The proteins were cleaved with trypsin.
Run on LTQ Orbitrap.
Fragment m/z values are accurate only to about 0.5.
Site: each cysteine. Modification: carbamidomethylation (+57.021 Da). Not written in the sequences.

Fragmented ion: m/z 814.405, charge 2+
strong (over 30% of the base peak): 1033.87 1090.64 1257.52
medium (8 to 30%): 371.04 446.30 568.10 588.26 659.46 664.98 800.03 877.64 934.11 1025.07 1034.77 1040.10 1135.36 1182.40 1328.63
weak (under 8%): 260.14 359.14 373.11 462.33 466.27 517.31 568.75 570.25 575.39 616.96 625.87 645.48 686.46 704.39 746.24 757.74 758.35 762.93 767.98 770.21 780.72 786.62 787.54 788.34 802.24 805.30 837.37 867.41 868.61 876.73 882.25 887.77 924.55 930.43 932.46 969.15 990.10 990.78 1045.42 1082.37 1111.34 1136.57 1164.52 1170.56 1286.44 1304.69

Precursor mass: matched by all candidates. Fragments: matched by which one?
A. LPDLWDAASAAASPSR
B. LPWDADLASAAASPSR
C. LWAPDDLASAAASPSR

It is C, LWAPDDLASAAASPSR. Count of matched b and y ions: 12 for A, 14 for B and 18 for C.

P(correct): 0.99
Labelled peaks:
359.14,y3
371.04,b3
446.30,y4
517.31,y5
570.25,y6-H2O
588.26,y6
659.46,y7
664.98,y14++
746.24,y8
805.30,precursor-H2O++
882.25,b8
930.43,y10
1045.42,y11
1111.34,b11
1164.52,b12-H2O
1182.40,b12
1257.52,y13
1328.63,y14